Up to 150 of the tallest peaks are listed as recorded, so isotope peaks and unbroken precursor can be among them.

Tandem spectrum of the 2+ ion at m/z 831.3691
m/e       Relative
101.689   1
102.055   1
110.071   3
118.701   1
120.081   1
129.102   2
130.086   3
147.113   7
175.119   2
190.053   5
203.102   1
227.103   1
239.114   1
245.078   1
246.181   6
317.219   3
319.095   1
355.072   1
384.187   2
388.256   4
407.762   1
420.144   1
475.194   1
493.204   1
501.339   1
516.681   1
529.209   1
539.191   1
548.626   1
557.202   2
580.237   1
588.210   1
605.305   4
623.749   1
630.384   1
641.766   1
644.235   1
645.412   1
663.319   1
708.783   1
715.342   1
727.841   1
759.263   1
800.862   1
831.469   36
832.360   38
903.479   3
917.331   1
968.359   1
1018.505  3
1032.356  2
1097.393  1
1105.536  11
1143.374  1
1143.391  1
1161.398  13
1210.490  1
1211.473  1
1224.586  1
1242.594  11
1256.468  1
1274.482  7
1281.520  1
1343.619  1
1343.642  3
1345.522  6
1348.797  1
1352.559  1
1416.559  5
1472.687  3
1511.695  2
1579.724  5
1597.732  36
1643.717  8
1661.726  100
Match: (+42.01)-M(+15.99)ETHSDGTDEIAAVK
ID confidence: almost certain
PTMs: acetylation on the N-terminus and oxidation on M1 | Theoretical neutral mass: 1660.7250 Da | Intensity explained: 61% | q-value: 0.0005
Fragment annotation: 1661.726: precursor | 1161.398: b10 | 1242.594: y12 | 1105.536: y11 | 1274.482: b11 | 147.113: y1 | 1345.522: b12 | 246.181: y2 | 1416.559: b13 | 190.053: b1 | 388.256: y4 | 1018.505: y10 | 1343.642: y13 | 110.071: Imm-H | 317.219: y3 | 1472.687: y14 | 130.086: y1-NH3 | 903.479: y9 | 129.102: y1-H2O | 557.202: b4 | 1032.356: b9 | 529.209: a4 | 644.235: b5 | 1143.391: b10-H2O | 1352.559: b13-CH4SO | 759.263: b6 | 1281.520: b12-CH4SO | 102.055: Imm-E | 580.237: b5-CH4SO | 493.204: b4-CH4SO | 319.095: b2 | 501.339: y5 | 663.319: y13-H2O 2+ | 1224.586: y12-H2O | 539.191: b4-H2O | 516.681: b9 2+ | 708.783: b13 2+ | 630.384: y6 | 1210.490: b11-CH4SO | 727.841: y14-H2O 2+ | 917.331: b8 | 1256.468: b11-H2O | 420.144: b3 | 968.359: b9-CH4SO

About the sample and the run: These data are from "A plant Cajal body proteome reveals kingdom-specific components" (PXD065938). The sample material stems from Nicotiana benthamiana. Proteolytic enzyme: trypsin. The peak lists were processed by MaxQuant, which moves fragments of known charge to their 1+ m/z.